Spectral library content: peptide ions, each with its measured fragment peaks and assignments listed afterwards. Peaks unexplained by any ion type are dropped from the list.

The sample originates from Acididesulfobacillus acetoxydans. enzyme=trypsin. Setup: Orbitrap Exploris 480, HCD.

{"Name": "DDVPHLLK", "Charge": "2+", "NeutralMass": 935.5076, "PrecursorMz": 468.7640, "mzs": [110.072, 129.103, 130.087, 147.114, 203.069, 231.062, 235.120, 251.151, 304.202, 348.207, 373.282, 459.751, 461.288, 510.340, 607.394, 706.472], "intensities": [5, 14, 10, 16, 12, 40, 35, 5, 12, 14, 15, 7, 17, 15, 100, 10], "ion": ["immonium H", "y1-H2O", "y1-NH3", "y1", "a2", "b2", "int(PH)", "int(HL)", "y5^2", "int(PHL)", "y3", "precursor-H2O^2", "int(PHLL)", "y4", "y5", "y6"]}
ID confidence: 99%